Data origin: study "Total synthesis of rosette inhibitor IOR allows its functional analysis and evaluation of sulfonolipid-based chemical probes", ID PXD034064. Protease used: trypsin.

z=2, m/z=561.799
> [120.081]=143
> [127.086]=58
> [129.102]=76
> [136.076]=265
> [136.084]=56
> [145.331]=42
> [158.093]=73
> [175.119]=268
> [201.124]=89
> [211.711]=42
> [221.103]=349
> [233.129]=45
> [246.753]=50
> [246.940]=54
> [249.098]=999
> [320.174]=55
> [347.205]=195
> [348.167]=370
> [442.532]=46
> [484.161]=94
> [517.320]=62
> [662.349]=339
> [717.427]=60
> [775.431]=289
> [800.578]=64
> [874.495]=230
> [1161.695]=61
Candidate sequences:
1. [-17.0265]-QHVLSLDTAR [99%]
Molecular formula: C48H79N15O16
Calculated monoisotopic mass: 1121.5829 Da
Explained intensity: 73%
Backbone bonds with an ion: 5 of 9
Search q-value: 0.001
From protein: Dynein-1, subspecies f (PTSG_10214, F2UQM7)
Location: 904-913
Measured neutral mass: 1121.583 Da
Marked peaks: 158.093 = y1-NH3, 175.119 = y1, 201.124 = internal LS, 221.103 = a2, 249.098 = b2, 320.174 = a3, 347.205 = y3, 348.167 = b3, 662.349 = y6, 775.431 = y7, 874.495 = y8